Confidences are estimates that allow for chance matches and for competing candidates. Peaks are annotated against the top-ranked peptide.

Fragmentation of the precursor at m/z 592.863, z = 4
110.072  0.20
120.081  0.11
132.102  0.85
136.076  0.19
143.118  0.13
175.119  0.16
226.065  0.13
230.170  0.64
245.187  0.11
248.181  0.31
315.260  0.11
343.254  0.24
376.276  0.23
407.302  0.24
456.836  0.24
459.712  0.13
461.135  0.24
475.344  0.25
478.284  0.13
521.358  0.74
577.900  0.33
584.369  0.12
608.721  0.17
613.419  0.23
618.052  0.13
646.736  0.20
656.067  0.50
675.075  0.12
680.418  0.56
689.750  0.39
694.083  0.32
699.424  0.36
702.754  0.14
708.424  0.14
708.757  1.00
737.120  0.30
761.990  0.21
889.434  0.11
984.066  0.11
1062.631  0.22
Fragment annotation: 132.102 is y1, 230.170 is cleaved tag, 245.187 is y2, 315.260 is a1, 343.254 is b1, 407.302 is b3^2, 456.836 is b4^2, 521.358 is b5^2, 577.900 is b6^2, 584.369 is b12^3, 613.419 is b7^2, 618.052 is b13^3, 656.067 is b14^3, 689.750 is b15^3, 708.757 is b16^3, 761.990 is b10-17^2, 1062.631 is b16^2
Putative peptide: (tmt)-IIK(tmt)VELATGRPNTNTGLL (confident)
Formula: C100[13C]8H188N26[15N]2O30 | Monoisotopic mass: 2367.4255 Da | Intensity explained: 57% | Backbone bonds with an ion: 12 of 17 | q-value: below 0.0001 | Taxon: Synechococcus sp. | Observed mass: 2367.423 Da | Residues whose order the peaks leave open: I2-K3, T8-N12

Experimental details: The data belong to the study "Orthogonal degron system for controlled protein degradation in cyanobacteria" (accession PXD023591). Sample species: Synechococcus elongatus PCC 7942 = FACHB-805. Sample details: strain: PCC 7942; method: TMT labelling, nanoLC-MS/MS Q Exactive HF-X, HCD DDA; mixed conditions: uninduced, 2 h induced, 4 h induced degron system (3 replicates each). Cleaved with trypsin.